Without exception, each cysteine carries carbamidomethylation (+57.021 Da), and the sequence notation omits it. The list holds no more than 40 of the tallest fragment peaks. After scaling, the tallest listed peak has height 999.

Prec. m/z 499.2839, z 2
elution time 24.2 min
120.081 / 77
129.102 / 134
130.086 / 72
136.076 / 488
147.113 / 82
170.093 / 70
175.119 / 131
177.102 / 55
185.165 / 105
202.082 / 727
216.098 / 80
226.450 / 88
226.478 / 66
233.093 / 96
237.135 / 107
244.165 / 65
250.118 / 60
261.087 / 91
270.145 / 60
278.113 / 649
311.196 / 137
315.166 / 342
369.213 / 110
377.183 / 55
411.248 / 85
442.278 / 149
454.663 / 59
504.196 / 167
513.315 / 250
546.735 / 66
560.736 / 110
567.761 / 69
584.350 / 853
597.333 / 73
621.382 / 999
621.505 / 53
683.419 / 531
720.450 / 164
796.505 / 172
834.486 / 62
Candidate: YNVPIHVR
Estimated confidence: confident
Elemental formula: C46H72N14O11
Calculated mass: 996.5505 Da
Precursor mass error: +2.8 ppm
Share of listed intensity explained: 37%
Bonds covered: 5 of 7
Precursor neutral mass: 996.553 Da
Residues whose order the peaks leave open: P4-I5, H6-V7
Fragment matches: 136.076: imm(Y), 175.119: y1, 250.118: a2, 261.087: b2-17, 278.113: b2, 311.196: y5^2+, 377.183: b3, 411.248: y3, 621.382: y5, 720.450: y6, 834.486: y7

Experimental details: Sample conditions: organism: Mycobacterium smegmatis; material: cell lysate immunoprecipitate; treatment: anti-FLAG pull-down; time: 12 h growth. The peptides come from proteins digested with trypsin. Spectra were recorded on orbitrap using HCD fragmentation.